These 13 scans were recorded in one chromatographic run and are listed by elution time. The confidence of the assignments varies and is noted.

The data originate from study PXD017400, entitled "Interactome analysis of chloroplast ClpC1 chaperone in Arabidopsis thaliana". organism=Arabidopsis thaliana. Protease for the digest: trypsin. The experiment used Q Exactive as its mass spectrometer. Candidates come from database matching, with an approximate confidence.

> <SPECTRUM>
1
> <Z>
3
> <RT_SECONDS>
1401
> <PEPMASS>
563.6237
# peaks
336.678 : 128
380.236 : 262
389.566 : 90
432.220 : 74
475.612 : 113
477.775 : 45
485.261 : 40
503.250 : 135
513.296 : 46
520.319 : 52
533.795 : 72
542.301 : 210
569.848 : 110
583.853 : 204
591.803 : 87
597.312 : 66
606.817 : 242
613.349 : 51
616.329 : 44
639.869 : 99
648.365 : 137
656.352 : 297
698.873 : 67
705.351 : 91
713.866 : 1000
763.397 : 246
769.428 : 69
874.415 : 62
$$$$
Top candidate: YVDVEHFSVPQGRR
ID confidence: 90%
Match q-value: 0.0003; Stretches of unproven order: H6-V9, P10-R14
Assigned peaks: 542.301 = y9++, 606.817 = y10++, 613.349 = y5, 656.352 = y11++, 705.351 = y12-NH3++, 713.866 = y12++, 763.397 = y13++

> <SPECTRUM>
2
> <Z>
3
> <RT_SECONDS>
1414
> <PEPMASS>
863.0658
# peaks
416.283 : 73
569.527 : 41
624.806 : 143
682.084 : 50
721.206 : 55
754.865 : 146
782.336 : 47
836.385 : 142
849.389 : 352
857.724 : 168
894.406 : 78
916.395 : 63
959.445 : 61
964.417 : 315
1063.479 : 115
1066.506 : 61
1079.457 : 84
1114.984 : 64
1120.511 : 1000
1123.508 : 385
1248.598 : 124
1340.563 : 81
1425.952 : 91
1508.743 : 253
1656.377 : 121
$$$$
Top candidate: NGGIDTDKDYPYKGVDGTC(+57.02)DQIR
ID confidence: 90%
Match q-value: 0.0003; Stretches of unproven order: N1-I4, D5-D9, P11-Y12, G17-R23
Assigned peaks: 624.806 = y11++, 754.865 = y13++, 836.385 = y14++, 849.389 = y7, 916.395 = b9, 964.417 = y8, 1063.479 = y9, 1079.457 = b10, 1114.984 = y19-NH3++, 1120.511 = y10, 1123.508 = y19++, 1248.598 = y11, 1508.743 = y13

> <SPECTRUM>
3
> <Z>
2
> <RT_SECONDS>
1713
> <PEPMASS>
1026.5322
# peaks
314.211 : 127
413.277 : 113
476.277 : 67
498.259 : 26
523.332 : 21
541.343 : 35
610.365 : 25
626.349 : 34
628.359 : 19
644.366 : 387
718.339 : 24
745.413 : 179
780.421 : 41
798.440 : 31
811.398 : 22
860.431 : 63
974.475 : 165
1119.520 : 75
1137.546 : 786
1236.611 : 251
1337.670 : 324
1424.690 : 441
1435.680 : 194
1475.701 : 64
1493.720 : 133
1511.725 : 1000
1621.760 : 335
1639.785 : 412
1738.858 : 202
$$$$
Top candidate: VTIVQSSTVYNDTPATIDK
ID confidence: 70%
Could also be: VTIVQSSTVYNDTPATLDK, 25%
The I/L forms fit the peaks equally well.
Assigned peaks for the leading candidate: 314.211 = b3, 413.277 = b4, 476.277 = y4, 498.259 = int. PATID, 523.332 = b5-H2O, 541.343 = b5, 610.365 = b6-H2O, 626.349 = y6-H2O, 628.359 = b6, 644.366 = y6, 745.413 = y7, 798.440 = b8-H2O, 811.398 = y15-H2O++, 860.431 = y8, 974.475 = y9, 1119.520 = y10-H2O, 1137.546 = y10, 1236.611 = y11, 1337.670 = y12, 1424.690 = y13, 1493.720 = y14-H2O, 1511.725 = y14, 1621.760 = y15-H2O, 1639.785 = y15, 1738.858 = y16

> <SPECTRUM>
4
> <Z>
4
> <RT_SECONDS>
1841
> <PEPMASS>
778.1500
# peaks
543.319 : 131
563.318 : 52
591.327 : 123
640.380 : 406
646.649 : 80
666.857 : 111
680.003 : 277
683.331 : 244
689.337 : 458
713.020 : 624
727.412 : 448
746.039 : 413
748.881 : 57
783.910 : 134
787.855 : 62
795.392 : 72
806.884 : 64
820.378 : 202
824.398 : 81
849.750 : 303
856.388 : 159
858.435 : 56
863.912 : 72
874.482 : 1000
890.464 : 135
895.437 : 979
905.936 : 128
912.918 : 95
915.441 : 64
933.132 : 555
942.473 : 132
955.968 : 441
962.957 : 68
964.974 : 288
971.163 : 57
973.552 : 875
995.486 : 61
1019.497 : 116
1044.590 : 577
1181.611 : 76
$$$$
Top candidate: GAALLHQEGAREVYAC(+57.02)TTHAVFSPPAISR
ID confidence: 90%
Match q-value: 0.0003; Stretches of unproven order: G1-L4, Q7-V13, Y14-A15, C16-T18, P24-R29
Assigned peaks: 591.327 = y11++, 640.380 = y6, 666.857 = b13++, 689.337 = b19+++, 713.020 = b20+++, 727.412 = y7, 746.039 = b21+++, 783.910 = b15++, 849.750 = y23+++, 874.482 = y8, 895.437 = y24+++, 905.936 = b17-NH3++, 933.132 = y25+++, 955.968 = b18-H2O++, 964.974 = b18++, 973.552 = y9, 1044.590 = y10

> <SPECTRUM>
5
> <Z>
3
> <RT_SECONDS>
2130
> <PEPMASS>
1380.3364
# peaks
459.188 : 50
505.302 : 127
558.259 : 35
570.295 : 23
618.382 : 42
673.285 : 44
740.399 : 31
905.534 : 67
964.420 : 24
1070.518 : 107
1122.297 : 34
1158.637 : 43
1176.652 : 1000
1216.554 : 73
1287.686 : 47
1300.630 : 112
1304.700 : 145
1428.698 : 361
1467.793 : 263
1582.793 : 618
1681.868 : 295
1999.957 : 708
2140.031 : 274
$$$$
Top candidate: LVAGEQAATSEKDQPSWSNPDM(+15.99)VVDYQPSSSSLITIGSK
ID confidence: 90%
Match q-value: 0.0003; Stretches of unproven order: L1-A8, T9-D13, P15-N19, P20-V23, P28-S30, S31-L33, T35-K39
Assigned peaks: 459.188 = int. PDM(+15.99)V, 505.302 = y5, 558.259 = int. PDM(+15.99)VV, 618.382 = y6, 673.285 = int. PDM(+15.99)VVD, 740.399 = b8, 905.534 = y9, 1070.518 = y20++, 1158.637 = y12-H2O, 1176.652 = y12, 1287.686 = y13-NH3, 1300.630 = b13, 1304.700 = y13, 1428.698 = b14, 1467.793 = y14, 1582.793 = y15, 1681.868 = y16, 1999.957 = b19, 2140.031 = y20

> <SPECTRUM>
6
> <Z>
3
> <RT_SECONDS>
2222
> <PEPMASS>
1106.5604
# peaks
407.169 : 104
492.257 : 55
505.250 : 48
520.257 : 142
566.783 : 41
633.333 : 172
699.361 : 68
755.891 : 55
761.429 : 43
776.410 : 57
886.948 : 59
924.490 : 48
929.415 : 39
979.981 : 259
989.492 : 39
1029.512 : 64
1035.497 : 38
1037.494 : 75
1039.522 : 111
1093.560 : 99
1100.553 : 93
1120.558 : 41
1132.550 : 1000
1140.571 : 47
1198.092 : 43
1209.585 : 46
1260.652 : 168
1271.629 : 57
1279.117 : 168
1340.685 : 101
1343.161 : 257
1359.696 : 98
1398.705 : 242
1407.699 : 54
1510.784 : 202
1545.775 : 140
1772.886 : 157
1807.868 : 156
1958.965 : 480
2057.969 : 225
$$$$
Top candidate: (-17.03)-QASHLLKYDSTLGIFDADVKPSGDSALSVDGK
ID confidence: 90%
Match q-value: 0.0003; Stretches of unproven order: Q1-H4, S10-L12, F15-D16, A17-D18, S22-D24, S25-K32
Assigned peaks: 407.169 = b4, 492.257 = a5, 520.257 = b5, 566.783 = y12++, 633.333 = b6, 699.361 = b13++, 755.891 = b14++, 761.429 = b7, 776.410 = y8, 886.948 = b16++, 924.490 = b8, 979.981 = b18++, 989.492 = y20++, 1029.512 = b19++, 1035.497 = y11, 1039.522 = b9, 1093.560 = b20++, 1100.553 = parent-H2O+++, 1132.550 = y12, 1209.585 = b11-H2O, 1260.652 = y13, 1271.629 = b24++, 1279.117 = y25++, 1340.685 = b12, 1343.161 = y26++, 1359.696 = y14, 1398.705 = b27-NH3++, 1510.784 = b14, 1545.775 = y16, 1772.886 = b16, 1807.868 = y18, 1958.965 = b18

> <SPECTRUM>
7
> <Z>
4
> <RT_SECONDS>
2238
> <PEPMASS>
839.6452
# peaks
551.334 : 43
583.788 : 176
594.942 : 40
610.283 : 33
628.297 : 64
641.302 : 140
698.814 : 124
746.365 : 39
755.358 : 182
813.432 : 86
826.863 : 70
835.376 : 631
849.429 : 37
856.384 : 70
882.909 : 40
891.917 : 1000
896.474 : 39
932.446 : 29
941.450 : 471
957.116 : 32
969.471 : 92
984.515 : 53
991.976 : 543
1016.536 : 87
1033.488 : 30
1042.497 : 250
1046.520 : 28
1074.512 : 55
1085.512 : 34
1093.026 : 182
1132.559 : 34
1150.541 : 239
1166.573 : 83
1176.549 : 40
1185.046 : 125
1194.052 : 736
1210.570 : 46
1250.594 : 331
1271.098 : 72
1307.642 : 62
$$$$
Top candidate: GGNPDSNTLISDTTTVIC(+57.02)LDDYHSLDRYGR
ID confidence: 90%
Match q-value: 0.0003; Stretches of unproven order: G1-L9, Y22-R30
Assigned peaks: 583.788 = y9++, 594.942 = y14+++, 628.297 = int. PDSNTL, 641.302 = y10++, 698.814 = y11++, 755.358 = y12++, 826.863 = y13-NH3++, 835.376 = y13++, 849.429 = y7-NH3, 856.384 = b9, 882.909 = y14-H2O++, 891.917 = y14++, 932.446 = y15-H2O++, 941.450 = y15++, 969.471 = b10, 991.976 = y16++, 1033.488 = y17-H2O++, 1042.497 = y17++, 1093.026 = y18++, 1150.541 = y19++, 1166.573 = y9, 1185.046 = y20-H2O++, 1194.052 = y20++, 1250.594 = y21++

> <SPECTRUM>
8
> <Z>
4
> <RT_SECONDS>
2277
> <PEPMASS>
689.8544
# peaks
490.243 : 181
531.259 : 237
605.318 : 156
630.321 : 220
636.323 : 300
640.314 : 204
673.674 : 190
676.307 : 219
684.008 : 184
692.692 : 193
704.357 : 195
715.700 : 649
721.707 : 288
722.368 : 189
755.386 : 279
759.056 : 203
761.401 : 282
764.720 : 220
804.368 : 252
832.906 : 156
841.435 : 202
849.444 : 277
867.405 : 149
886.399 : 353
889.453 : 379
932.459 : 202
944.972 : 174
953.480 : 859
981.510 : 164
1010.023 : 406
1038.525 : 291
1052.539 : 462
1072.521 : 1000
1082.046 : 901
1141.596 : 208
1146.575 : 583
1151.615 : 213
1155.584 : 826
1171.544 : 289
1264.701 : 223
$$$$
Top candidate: WAHPIPFPETGC(+57.02)VLVATEKLDGYR
ID confidence: 90%
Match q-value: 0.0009; Stretches of unproven order: W1-I5, P6-F7, P8-E9, T10-V13, T17-R24
Assigned peaks: 605.318 = b5, 832.906 = y15-NH3++, 841.435 = y15++, 849.444 = b7, 981.510 = y8, 1052.539 = y9, 1151.615 = y10, 1264.701 = y11

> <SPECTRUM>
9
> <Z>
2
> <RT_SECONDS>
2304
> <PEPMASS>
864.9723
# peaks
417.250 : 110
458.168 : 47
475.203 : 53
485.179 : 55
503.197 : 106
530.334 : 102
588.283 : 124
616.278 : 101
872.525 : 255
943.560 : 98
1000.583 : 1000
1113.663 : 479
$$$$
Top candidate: IGDGC(+57.02)LIGAGATILGNVK
ID confidence: 90%
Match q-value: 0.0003; Stretches of unproven order: I1-C5, G10-I13, G15-K18
Assigned peaks: 417.250 = y4, 475.203 = a5, 485.179 = b5-H2O, 503.197 = b5, 530.334 = y5, 588.283 = a6, 616.278 = b6, 872.525 = y9, 943.560 = y10, 1000.583 = y11, 1113.663 = y12

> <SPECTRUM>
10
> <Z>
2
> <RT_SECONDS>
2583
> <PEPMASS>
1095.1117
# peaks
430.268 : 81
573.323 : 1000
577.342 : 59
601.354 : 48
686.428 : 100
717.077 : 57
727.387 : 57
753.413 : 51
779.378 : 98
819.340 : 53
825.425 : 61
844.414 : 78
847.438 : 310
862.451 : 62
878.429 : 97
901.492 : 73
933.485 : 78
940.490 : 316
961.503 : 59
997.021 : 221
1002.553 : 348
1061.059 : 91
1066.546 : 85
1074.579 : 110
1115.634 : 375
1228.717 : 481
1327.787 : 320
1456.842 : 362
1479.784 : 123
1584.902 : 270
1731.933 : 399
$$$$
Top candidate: LSSGLFQEVIITNTIPLSEK
ID confidence: 90%
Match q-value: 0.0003; Stretches of unproven order: L1-L5, N13-I15, P16-K20
Assigned peaks: 573.323 = y5, 844.414 = b8-H2O, 901.492 = y8, 961.503 = b9, 1002.553 = y9, 1074.579 = b10, 1115.634 = y10, 1228.717 = y11, 1327.787 = y12, 1456.842 = y13, 1584.902 = y14, 1731.933 = y15

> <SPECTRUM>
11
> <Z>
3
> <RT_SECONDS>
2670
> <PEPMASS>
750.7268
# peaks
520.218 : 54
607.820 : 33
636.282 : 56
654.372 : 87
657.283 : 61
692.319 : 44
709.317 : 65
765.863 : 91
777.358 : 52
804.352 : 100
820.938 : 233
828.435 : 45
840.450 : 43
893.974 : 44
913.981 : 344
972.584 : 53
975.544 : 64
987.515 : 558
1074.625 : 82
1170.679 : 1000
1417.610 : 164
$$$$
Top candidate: YLFWDAFHPTETANILLAK
ID confidence: 90%
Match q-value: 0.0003; Stretches of unproven order: Y1-L2, D5-F7, P9-T10, E11-K19
Assigned peaks: 520.218 = int. FWDA, 654.372 = y12++, 820.938 = y15++, 913.981 = y16++, 972.584 = y9, 987.515 = y17++, 1170.679 = y11

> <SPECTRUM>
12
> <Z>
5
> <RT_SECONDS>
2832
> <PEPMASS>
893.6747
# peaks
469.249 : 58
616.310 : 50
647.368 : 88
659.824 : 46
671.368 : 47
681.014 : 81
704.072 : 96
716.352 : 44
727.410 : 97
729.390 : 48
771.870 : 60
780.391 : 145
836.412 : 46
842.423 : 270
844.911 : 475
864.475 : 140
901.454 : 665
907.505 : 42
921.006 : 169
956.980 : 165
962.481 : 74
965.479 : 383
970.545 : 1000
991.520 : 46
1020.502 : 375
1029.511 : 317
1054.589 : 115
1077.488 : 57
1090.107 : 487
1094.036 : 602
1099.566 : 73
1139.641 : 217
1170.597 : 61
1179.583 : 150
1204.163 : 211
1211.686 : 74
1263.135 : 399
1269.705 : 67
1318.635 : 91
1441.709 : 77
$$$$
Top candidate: SPVGQFLSQILVSHPHLVPAAVEQQLEQLQIDRDAEEQSK
ID confidence: 90%
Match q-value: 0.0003; Stretches of unproven order: S1-Q5, S8-V12, S13-H16, P19-A20, Q30-I31, D32-K40
Assigned peaks: 469.249 = b5, 616.310 = b6, 647.368 = b18+++, 659.824 = y11++, 716.352 = y12++, 729.390 = b7, 771.870 = y13-NH3++, 780.391 = y13++, 842.423 = y22+++, 844.911 = y14++, 864.475 = b16++, 901.454 = y15++, 921.006 = b17++, 956.980 = y16-NH3++, 965.479 = y16++, 970.545 = b18++, 1020.502 = y17-H2O++, 1029.511 = y17++, 1054.589 = b20++, 1077.488 = y9, 1090.107 = b21++, 1094.036 = y18++, 1139.641 = b22++, 1204.163 = b23++, 1263.135 = y22++, 1269.705 = b12, 1318.635 = y11

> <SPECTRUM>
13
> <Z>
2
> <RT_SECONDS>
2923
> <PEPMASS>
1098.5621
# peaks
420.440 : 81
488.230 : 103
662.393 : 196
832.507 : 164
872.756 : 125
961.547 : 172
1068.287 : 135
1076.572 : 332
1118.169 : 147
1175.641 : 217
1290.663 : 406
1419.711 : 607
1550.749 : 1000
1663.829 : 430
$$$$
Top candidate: FLSGGALMEDVDEGIGFGLIR
ID confidence: 90%
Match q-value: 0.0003; Stretches of unproven order: F1-A6, G14-I15, G16-R21
Assigned peaks: 662.393 = y6, 832.507 = y8, 961.547 = y9, 1076.572 = y10, 1175.641 = y11, 1290.663 = y12, 1419.711 = y13, 1550.749 = y14, 1663.829 = y15